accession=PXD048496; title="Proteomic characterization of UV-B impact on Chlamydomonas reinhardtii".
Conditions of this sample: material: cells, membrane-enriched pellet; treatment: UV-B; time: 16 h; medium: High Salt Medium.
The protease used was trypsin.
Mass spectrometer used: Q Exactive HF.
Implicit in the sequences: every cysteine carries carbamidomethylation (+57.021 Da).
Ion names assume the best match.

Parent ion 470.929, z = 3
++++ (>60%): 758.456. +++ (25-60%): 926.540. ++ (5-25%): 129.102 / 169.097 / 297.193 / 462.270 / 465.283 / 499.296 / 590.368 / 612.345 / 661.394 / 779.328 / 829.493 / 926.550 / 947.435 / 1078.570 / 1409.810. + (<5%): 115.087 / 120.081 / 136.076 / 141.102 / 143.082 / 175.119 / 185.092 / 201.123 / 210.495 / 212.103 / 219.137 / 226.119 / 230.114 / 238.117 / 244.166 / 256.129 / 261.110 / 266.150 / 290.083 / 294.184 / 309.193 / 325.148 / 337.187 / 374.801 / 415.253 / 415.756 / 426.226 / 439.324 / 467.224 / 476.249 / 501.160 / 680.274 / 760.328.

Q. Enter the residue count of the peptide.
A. 15 amino acid residues.

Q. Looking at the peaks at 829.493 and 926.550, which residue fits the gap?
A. The gap is 97.057, which matches proline (P), residue mass 97.053.

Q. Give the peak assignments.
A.
y7: 758.456
y4: 462.270
y9: 926.550
y8: 829.493
internal-PA: 169.097
y5: 590.368
y10(2+): 499.296
y1-H2O: 129.102
y6: 661.394
internal-PAK: 297.193
internal-PAPAK: 465.283
internal-PA-CO: 141.102
a2: 115.087
b2: 143.082
internal-PAPA: 337.187
internal-SP: 185.092
b6-H2O: 467.224
imm F: 120.081
b3-H2O: 212.103
y8(2+): 415.253
internal-PAP: 266.150
y2: 294.184
internal-SPA: 256.129
b3: 230.114

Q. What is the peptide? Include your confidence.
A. {"AASSPAPAPAKPAFK": "99%"}

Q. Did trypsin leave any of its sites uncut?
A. Count: 0.